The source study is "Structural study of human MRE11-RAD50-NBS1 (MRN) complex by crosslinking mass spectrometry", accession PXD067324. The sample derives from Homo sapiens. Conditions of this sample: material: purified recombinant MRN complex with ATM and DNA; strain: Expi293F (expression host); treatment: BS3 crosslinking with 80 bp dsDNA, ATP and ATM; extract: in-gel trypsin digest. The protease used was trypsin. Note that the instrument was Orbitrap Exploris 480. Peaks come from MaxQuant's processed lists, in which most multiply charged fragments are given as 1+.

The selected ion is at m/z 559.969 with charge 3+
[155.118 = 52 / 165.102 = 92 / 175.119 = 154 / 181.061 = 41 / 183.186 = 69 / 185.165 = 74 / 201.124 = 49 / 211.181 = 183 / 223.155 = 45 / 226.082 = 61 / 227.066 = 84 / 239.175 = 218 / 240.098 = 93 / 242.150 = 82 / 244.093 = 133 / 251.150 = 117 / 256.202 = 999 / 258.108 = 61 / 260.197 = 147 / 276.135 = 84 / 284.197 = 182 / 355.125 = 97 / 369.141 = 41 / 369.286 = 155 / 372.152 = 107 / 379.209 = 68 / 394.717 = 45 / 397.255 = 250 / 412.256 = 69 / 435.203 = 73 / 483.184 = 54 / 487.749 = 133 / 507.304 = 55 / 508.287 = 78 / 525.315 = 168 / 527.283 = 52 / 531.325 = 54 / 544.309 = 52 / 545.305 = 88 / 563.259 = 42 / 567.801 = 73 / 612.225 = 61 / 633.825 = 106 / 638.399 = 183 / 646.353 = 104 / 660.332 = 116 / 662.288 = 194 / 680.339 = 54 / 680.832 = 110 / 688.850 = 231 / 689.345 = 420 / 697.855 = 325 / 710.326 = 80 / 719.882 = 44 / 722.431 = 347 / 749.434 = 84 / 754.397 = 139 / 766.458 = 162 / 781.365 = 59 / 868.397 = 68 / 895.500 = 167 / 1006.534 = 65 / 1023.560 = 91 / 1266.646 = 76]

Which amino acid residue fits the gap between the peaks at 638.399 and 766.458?
The peaks are 128.059 apart, matching glutamine (Q) with residue mass 128.059.

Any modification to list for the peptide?
Yes, carbamidomethylation on the N-terminus.

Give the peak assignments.
y2 +LK 260.197, y3 +H 397.255, y4 +Q 525.315, y5 +I 638.399, y6 +Q 766.458, y7 +E 895.500, y8 +Q 1023.560, y10 +DQ 1266.646, y10++ 633.825, y11++ +Q 697.855, y12++ +I 754.397, b2 +[+57.0215]-LI 284.197, b3 +Q 412.256, b4 +D 527.283, y4-H2O 507.304, y4-NH3 508.287, y6-NH3 749.434, y8-NH3 1006.534, y9-NH3++ 567.801, y11-H2O++ 688.850, y11-NH3++ 689.345, a2 256.202, internal HL-CO 223.155, internal QE-H2O 240.098, internal IQ 242.150, internal QD 244.093, internal HL 251.150, internal QE 258.108, internal QDQ 372.152, internal IQH 379.209

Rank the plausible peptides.
[+57.0215]-LIQDQQEQIQHLK
Conf.: strong, 85%

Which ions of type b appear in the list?
b2, b3 and b4.

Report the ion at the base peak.
mz=256.202; ion=a2; description=the first 2 residues (LI), charge 1+, minus CO

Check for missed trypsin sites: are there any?
Zero.